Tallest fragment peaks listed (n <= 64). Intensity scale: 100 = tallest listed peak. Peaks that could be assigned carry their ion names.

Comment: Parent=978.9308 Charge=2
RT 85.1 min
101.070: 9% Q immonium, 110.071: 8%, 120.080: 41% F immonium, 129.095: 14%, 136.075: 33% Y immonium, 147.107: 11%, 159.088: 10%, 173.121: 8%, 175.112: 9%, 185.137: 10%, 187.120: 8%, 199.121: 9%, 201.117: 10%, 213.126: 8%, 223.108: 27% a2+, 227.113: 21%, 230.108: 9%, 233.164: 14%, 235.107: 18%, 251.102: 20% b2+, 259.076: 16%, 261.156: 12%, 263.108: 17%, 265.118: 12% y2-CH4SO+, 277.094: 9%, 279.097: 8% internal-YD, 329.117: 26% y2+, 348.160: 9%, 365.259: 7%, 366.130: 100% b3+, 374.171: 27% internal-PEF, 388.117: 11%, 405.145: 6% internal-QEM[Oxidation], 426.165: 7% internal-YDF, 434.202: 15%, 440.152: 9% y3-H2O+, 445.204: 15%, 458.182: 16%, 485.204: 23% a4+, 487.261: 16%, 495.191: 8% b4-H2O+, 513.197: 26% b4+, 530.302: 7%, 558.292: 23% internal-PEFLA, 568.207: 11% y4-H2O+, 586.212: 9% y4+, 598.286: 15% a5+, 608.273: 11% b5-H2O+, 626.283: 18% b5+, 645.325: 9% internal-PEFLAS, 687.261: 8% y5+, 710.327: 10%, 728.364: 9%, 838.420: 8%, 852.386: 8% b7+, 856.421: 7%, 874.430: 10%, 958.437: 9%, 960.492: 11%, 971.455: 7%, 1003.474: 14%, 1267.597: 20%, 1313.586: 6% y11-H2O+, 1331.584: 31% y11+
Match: SYDFLPEFLASTQEM[Oxidation]Y (0.99)
Mods: oxidation on M15; Chemical formula: C90H125N17O30S; Mass error: -1.5 ppm; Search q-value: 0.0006; Termini: one end was not made by the enzyme; Order not fixed by the main ion series: S1-Y2, P6-E7, F8-S11, Q13-E14, M15-Y16

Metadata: Digest: trypsin.